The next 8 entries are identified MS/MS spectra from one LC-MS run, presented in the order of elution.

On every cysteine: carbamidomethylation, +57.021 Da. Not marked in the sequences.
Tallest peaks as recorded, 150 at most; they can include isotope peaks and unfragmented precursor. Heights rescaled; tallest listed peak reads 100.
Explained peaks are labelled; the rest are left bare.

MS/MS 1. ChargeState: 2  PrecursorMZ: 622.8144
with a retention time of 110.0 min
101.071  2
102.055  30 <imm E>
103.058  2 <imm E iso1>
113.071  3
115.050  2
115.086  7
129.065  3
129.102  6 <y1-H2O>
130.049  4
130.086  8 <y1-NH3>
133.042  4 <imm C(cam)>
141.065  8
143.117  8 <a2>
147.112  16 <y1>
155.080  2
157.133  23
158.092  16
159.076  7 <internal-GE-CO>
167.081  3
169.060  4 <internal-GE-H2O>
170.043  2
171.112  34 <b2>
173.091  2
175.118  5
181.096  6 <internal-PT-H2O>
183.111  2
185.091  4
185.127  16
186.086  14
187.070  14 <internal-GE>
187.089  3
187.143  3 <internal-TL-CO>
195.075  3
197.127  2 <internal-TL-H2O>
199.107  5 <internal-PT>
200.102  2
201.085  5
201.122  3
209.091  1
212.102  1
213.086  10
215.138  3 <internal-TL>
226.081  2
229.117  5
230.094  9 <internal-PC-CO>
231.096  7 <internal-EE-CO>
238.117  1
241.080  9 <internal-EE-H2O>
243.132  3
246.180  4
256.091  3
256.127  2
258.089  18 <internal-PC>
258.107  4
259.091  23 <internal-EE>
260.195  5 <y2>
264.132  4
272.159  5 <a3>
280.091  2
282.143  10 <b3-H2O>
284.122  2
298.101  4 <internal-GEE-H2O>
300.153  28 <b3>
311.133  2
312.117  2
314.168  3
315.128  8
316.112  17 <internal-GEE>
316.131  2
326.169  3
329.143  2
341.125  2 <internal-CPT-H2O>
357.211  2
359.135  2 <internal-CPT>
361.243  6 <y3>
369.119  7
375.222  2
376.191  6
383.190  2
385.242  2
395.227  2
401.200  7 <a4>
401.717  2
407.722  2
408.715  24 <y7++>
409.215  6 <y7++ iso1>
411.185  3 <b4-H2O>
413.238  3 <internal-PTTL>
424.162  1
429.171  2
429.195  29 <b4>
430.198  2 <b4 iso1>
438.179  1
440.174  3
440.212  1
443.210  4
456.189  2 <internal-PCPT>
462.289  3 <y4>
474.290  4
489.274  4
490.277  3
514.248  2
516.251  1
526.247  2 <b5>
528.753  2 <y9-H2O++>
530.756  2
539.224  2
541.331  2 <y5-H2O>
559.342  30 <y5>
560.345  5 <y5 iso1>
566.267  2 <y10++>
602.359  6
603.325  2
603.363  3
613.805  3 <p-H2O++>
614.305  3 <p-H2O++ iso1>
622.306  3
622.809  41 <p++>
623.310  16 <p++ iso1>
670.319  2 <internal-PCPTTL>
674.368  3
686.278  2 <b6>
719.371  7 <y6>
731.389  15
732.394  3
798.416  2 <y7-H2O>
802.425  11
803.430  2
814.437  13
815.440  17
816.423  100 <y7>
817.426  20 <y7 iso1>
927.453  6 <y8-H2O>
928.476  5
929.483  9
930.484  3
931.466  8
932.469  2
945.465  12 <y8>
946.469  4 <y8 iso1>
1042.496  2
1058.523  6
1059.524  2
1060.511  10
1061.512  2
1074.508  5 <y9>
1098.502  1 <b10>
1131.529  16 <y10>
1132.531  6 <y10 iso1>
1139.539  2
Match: LGEEPCPTTLK
Match confidence: confident, 99%
Other possibilities: none close
Mods: only the fixed ones; Intensity explained: 63%; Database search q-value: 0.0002

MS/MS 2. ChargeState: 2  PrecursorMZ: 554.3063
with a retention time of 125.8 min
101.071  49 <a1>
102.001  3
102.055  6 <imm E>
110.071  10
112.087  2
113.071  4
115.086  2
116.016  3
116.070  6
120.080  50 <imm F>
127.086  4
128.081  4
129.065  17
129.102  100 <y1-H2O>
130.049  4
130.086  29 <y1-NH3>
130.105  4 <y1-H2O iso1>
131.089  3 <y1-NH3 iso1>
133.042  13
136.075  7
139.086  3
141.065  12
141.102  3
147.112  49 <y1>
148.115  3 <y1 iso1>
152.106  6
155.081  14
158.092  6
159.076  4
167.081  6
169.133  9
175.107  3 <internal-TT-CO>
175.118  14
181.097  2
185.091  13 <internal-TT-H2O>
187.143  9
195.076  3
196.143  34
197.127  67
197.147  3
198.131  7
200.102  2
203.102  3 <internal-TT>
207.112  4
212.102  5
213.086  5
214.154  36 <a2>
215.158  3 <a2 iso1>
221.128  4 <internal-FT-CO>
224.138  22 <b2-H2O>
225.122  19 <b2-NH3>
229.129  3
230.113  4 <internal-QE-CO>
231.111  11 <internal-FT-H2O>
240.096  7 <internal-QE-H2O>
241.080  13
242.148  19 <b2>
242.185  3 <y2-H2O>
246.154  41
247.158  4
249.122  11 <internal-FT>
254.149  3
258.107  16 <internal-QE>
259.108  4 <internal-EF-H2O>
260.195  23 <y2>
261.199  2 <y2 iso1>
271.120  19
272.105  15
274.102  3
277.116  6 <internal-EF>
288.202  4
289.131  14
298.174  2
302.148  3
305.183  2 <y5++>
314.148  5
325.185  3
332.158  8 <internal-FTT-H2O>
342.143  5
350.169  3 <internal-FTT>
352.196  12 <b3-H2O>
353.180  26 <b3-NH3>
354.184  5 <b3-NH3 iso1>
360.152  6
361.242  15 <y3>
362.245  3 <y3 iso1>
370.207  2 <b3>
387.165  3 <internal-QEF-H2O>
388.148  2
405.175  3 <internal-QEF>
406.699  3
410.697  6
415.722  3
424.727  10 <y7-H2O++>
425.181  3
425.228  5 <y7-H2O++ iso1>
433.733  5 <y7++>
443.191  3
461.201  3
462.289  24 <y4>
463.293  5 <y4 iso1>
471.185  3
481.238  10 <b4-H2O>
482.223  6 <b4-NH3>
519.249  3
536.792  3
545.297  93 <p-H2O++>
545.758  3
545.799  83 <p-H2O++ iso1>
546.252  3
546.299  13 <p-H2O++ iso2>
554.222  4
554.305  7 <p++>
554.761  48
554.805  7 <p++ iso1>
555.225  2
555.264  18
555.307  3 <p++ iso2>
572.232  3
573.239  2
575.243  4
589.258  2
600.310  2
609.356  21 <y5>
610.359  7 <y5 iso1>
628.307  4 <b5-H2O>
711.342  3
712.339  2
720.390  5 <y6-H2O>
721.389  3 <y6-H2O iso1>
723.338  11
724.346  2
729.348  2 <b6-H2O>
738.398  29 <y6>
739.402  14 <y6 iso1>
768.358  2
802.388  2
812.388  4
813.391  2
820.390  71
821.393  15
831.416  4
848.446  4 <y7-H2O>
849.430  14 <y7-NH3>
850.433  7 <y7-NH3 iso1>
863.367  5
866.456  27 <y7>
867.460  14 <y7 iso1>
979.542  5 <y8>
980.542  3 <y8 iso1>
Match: QLQEFTTLK
Match confidence: confident, 99%
Other possibilities: none close
Mods: none; Intensity explained: 60%; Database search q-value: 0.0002

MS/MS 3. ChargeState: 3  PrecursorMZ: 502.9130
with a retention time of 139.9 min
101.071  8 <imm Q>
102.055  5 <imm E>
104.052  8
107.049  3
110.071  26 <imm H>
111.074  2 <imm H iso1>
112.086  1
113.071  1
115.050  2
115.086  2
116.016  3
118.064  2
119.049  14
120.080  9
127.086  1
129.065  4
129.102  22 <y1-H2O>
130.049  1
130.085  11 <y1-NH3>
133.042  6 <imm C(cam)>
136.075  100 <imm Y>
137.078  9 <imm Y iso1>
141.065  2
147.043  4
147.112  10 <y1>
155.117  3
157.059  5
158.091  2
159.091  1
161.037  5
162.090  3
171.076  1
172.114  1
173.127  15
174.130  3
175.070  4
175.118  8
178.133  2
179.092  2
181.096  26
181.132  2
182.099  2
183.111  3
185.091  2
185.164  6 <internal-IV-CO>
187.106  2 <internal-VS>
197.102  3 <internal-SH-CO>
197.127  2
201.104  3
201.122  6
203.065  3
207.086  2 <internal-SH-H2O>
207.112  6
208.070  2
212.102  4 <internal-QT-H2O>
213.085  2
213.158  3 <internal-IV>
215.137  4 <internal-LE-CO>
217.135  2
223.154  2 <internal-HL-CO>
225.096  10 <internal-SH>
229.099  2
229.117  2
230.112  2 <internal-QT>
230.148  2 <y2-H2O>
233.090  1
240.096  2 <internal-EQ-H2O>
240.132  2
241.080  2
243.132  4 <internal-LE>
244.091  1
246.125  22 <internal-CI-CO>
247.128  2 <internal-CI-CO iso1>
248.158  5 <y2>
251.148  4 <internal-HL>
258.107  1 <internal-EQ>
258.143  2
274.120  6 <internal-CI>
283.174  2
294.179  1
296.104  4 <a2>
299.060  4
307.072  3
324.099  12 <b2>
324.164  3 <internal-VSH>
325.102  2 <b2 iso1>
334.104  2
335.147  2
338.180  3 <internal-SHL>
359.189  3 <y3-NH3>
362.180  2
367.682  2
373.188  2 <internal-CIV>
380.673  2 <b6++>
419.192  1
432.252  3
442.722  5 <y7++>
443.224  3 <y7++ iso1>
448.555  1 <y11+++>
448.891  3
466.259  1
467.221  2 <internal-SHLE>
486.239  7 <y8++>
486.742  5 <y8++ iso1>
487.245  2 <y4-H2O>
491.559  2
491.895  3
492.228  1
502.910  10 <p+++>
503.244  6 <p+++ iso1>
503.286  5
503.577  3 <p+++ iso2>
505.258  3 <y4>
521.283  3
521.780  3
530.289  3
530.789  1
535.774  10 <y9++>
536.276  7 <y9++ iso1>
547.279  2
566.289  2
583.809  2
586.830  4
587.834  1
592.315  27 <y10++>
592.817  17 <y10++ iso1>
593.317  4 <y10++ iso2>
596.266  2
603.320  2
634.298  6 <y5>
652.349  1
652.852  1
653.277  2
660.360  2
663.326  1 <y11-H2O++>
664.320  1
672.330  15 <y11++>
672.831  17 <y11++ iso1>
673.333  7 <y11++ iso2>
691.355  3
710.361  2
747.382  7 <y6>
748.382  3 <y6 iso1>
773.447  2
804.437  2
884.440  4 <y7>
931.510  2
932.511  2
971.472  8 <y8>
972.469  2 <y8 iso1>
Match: YCIVSHLEEQTK
Match confidence: confident, 99%
Other possibilities: none close
Mods: only the fixed ones; Intensity explained: 65%; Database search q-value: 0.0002
Apparently also in the isolation window: SDMIQSAIIDKER (3+), giving y1 (175.118) | b2 (203.065) | b3 (334.104) | y3 (432.252) | y4 (547.279) | y5 (660.360) | y6 (773.447) | y8 (931.510)

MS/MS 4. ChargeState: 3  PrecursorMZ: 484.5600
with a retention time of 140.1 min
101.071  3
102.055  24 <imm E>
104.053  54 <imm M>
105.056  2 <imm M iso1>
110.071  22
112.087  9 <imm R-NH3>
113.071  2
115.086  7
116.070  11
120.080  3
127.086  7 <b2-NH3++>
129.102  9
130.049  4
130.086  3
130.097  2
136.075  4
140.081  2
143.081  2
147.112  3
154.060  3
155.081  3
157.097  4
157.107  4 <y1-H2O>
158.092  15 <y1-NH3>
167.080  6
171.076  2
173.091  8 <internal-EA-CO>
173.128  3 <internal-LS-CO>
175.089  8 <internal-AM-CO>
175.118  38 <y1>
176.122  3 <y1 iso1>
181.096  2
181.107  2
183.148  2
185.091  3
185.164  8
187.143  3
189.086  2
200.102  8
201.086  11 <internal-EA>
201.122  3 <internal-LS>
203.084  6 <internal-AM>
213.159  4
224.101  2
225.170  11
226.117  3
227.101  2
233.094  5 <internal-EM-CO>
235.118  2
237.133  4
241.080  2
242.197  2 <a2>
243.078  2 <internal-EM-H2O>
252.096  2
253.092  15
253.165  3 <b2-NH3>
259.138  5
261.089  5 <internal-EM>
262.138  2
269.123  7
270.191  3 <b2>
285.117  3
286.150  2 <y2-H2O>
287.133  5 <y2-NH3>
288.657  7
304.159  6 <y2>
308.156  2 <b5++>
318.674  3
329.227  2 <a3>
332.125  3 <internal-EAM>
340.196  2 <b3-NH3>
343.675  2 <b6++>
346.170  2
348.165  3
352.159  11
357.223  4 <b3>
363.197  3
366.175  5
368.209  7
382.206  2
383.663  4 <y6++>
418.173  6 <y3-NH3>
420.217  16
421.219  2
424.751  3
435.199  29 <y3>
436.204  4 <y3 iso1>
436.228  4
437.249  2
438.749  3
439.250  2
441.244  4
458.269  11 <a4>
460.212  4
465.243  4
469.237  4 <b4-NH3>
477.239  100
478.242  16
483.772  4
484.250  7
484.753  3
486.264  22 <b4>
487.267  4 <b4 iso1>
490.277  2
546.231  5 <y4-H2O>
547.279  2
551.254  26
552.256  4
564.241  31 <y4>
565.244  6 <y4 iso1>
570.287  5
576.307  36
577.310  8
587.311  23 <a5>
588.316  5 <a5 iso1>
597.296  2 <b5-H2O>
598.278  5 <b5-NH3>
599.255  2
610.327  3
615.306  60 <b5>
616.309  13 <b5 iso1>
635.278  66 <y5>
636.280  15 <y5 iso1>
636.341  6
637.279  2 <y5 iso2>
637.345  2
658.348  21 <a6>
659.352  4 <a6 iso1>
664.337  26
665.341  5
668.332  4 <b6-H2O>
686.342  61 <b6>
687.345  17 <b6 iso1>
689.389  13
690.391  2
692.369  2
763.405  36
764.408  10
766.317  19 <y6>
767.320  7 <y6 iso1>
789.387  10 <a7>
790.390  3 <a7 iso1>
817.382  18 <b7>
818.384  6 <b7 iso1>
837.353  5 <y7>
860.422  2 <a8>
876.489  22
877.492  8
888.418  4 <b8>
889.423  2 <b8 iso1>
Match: RLSEEAMAEMER
Match confidence: confident, 99%
Other possibilities: none close
Mods: none; Intensity explained: 54%; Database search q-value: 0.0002; Species: Brugia malayi

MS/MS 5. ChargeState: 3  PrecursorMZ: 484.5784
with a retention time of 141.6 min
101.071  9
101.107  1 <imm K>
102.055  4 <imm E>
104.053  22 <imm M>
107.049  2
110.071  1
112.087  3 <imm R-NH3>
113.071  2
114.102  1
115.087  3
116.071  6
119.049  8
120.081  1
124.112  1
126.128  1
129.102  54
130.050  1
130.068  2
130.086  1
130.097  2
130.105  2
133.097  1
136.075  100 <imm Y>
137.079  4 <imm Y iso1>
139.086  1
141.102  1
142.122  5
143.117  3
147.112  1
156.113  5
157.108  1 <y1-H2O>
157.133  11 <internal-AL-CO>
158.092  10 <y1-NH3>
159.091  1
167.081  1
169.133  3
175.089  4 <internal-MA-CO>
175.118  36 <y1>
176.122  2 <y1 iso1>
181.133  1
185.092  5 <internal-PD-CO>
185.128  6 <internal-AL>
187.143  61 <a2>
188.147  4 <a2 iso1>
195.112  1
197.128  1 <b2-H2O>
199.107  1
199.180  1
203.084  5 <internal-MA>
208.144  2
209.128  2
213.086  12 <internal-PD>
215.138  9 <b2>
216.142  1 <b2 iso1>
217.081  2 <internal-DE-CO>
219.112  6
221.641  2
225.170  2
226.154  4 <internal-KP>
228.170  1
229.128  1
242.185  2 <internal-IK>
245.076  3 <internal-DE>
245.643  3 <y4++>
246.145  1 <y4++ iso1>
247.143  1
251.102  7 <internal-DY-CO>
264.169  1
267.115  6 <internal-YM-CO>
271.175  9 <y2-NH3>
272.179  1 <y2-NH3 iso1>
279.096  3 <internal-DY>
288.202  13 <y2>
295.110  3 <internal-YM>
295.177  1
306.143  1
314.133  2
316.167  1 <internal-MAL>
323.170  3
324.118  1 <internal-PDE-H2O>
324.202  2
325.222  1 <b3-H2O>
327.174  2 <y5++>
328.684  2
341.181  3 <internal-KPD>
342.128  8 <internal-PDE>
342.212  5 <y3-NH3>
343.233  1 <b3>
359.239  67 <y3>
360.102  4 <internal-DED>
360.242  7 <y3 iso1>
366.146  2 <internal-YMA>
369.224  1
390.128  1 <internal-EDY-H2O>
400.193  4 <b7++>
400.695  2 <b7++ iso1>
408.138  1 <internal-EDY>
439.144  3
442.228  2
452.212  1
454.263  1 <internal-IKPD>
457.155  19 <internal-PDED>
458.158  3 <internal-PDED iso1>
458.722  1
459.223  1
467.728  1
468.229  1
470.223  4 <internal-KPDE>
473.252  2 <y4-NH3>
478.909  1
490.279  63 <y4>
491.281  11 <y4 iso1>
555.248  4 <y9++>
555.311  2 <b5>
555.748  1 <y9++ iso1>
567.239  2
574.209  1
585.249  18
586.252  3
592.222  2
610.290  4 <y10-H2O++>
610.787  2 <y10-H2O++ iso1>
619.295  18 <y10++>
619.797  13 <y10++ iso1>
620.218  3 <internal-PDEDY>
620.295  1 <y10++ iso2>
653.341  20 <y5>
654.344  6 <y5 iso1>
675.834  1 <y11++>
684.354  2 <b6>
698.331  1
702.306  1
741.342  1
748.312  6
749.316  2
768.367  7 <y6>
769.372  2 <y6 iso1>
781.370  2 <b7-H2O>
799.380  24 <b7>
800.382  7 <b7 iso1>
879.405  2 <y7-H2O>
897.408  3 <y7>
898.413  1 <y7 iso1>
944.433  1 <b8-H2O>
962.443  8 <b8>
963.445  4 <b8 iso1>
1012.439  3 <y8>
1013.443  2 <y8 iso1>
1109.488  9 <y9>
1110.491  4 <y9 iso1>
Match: TIKPDEDYMALR
Match confidence: confident, 99%
Other possibilities: none close
Mods: none; Intensity explained: 79%; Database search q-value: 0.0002

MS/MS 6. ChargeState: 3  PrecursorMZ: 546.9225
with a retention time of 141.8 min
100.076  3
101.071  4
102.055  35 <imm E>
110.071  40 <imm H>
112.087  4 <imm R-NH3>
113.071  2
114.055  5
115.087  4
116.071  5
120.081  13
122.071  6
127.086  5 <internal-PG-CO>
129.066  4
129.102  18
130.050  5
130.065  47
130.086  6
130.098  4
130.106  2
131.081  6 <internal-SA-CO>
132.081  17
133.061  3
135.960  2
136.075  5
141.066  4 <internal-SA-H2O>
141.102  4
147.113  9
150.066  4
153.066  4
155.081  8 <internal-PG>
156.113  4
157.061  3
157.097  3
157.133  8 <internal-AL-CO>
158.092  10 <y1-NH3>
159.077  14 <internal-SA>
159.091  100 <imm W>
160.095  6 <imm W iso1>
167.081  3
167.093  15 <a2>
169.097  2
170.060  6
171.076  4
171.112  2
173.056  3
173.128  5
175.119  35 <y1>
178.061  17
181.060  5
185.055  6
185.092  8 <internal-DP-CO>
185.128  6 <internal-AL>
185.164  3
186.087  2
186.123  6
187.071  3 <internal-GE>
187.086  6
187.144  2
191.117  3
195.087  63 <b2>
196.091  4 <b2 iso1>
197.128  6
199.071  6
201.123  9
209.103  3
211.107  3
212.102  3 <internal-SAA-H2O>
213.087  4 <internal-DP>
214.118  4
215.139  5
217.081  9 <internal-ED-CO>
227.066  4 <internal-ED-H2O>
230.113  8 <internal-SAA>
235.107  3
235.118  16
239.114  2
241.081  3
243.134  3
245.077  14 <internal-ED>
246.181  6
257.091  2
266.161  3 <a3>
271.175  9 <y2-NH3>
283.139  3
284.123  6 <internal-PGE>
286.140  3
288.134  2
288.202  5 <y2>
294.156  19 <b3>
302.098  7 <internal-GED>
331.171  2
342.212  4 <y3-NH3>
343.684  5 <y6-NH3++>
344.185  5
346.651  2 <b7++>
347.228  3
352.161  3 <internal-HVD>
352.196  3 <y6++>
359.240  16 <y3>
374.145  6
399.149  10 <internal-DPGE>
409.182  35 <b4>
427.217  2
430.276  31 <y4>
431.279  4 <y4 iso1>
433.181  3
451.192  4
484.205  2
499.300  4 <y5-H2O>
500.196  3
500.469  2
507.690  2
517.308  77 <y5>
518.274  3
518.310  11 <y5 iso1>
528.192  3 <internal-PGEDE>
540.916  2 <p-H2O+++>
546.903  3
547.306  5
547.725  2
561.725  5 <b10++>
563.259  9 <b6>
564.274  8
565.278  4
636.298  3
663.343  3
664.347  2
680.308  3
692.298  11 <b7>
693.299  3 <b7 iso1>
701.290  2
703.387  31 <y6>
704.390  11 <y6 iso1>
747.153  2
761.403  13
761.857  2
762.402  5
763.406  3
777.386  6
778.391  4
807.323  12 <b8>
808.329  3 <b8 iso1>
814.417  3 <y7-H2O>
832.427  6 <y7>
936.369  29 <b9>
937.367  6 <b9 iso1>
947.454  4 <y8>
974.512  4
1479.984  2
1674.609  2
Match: GHVDPGEDEWSAALR
Match confidence: confident, 99%
Other possibilities: none close
Mods: none; Intensity explained: 64%; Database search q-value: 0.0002; Species: Brugia malayi

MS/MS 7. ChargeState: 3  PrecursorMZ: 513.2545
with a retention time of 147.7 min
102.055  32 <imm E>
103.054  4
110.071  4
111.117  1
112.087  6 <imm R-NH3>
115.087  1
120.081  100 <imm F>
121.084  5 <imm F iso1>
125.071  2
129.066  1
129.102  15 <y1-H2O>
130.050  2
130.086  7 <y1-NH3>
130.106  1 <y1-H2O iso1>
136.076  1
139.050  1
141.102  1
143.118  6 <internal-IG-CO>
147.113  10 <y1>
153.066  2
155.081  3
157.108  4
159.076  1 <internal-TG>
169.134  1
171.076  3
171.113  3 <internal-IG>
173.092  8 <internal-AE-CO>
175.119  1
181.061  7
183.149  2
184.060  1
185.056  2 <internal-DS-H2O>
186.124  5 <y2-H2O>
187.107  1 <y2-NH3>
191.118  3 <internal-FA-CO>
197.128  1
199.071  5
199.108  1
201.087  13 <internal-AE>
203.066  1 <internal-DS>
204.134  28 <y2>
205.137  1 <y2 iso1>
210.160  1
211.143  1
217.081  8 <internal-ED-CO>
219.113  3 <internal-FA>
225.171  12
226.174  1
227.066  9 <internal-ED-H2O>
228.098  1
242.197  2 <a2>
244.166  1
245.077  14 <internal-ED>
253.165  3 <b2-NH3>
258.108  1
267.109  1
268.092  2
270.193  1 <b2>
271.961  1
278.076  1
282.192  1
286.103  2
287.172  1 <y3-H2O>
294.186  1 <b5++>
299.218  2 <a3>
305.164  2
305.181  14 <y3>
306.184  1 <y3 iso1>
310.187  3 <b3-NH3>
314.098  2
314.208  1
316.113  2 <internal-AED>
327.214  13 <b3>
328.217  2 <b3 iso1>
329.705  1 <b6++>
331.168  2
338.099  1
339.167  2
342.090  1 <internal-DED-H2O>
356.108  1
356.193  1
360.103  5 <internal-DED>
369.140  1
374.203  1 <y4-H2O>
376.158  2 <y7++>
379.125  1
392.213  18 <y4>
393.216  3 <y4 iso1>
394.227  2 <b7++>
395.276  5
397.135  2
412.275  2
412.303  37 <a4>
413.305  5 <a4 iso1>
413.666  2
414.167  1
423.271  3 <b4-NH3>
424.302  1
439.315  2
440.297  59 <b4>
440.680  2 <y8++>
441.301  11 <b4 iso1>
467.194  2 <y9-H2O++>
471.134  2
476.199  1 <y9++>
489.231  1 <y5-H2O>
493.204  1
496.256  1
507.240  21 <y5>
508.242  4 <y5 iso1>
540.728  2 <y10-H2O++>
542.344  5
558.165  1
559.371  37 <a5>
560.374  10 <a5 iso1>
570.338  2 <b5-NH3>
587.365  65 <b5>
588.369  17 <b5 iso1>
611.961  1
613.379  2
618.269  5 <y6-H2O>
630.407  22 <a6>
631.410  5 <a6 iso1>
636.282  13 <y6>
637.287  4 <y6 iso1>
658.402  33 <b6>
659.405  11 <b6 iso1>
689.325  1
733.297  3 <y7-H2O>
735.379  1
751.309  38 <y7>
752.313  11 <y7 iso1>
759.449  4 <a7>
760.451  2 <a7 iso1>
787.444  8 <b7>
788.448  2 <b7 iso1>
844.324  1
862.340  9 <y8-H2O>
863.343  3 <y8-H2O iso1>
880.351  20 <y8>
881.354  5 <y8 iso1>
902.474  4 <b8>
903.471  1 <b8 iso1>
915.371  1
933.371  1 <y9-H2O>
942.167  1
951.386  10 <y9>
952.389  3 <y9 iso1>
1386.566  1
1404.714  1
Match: RIGLFAEDEDSTGK
Match confidence: confident, 99%
Other possibilities: none close
Mods: none; Intensity explained: 87%; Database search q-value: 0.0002; Species: Brugia malayi

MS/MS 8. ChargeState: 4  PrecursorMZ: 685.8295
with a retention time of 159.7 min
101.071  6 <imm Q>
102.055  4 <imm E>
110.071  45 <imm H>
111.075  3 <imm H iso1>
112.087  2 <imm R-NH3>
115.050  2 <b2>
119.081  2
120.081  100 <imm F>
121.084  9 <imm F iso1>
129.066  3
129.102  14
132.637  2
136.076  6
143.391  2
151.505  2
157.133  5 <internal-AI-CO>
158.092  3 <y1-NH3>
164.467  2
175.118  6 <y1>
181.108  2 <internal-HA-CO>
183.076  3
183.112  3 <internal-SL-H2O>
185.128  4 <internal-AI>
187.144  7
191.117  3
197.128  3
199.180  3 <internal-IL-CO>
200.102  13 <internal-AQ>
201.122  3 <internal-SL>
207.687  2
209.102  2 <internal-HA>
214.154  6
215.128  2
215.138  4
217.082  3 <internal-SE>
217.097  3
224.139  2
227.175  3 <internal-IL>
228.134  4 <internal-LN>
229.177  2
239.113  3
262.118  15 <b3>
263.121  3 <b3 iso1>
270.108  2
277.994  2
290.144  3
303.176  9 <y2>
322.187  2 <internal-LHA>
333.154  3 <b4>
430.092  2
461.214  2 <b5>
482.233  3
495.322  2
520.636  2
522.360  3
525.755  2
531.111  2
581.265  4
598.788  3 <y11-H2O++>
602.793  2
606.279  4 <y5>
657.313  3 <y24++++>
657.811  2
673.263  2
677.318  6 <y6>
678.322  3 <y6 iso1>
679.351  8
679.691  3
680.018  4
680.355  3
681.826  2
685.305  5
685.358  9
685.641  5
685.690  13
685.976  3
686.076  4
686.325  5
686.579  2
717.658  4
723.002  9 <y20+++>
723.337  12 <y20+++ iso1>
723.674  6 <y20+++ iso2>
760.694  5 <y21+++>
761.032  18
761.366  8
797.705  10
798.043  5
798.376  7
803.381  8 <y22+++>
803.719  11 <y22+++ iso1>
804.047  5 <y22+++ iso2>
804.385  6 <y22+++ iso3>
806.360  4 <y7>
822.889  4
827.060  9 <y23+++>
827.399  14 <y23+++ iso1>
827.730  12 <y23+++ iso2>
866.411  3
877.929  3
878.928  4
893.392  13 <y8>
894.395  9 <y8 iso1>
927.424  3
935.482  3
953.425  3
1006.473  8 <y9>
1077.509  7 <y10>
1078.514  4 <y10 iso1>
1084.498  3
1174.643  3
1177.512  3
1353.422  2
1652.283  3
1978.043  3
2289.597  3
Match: GGFAQILNSEHGDSLHAISEASSEQR
Match confidence: confident, 99%
Other possibilities: none close
Mods: none; Intensity explained: 61%; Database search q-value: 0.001; Species: Brugia malayi

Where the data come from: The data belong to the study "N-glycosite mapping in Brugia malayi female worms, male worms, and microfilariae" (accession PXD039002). The sample was prepared from Brugia malayi. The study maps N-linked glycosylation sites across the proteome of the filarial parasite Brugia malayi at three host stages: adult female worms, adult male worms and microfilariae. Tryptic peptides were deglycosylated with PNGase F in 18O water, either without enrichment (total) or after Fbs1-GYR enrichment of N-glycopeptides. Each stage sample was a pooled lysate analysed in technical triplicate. Sample details: material: whole worms; time: adult male; treatment: PNGase F deglycosylation in 18O water; extract: total tryptic peptides (no enrichment). Proteolytic enzyme: trypsin. For these measurements the instrument was Q Exactive.